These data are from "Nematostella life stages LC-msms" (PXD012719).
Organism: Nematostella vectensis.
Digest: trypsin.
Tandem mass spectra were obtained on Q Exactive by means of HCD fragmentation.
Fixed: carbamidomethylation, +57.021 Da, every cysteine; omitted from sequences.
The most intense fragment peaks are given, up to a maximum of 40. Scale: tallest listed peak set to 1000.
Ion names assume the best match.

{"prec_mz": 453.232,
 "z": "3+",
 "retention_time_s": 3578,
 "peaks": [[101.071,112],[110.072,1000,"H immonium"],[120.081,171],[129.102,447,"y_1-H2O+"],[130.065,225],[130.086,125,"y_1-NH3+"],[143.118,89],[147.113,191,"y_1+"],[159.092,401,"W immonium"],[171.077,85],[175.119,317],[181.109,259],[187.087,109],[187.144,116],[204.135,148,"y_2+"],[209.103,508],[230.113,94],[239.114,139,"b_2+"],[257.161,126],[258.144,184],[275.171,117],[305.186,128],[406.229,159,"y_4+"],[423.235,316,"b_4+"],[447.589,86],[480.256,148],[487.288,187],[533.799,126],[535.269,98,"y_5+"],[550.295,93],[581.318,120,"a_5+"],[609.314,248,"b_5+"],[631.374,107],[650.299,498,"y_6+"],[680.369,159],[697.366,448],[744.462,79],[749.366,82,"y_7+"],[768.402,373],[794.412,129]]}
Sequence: HTLAWVDETTGK
Match probability: 0.99
Modified residues: none
Monoisotopic mass: 1356.6674 Da
Explained intensity: 46%
Cleavages seen: 8 of 11
Stretches of unproven order: H1-T2, L3-A4